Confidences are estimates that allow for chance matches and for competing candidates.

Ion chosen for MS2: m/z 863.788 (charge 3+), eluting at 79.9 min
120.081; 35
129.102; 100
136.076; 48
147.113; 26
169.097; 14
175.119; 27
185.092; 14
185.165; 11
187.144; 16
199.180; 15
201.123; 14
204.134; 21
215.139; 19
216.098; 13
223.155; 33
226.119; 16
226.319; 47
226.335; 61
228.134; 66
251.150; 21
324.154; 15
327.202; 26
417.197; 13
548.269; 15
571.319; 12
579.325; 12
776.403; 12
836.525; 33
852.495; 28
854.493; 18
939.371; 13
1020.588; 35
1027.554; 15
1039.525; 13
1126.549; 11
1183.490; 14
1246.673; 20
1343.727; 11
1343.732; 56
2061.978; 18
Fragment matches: 175.119: y1 +R, 571.319: y5, 852.495: y8 +PAL, 1020.588: y10 +PA, 1246.673: y12 +PE, 1343.732: y13 +P, 324.154: int PPE, 120.081: imm F
Putative peptide: LFGTSPAAEATISPPEPAPALEAPVR
Confidence in the match: 0.60
Next best: none of these - 0.40

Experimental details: Origin (species): Rattus norvegicus. Sample details: strain: Brown Norway; material: visual cortex. Protease: trypsin. The spectra were recorded on Orbitrap Exploris 480.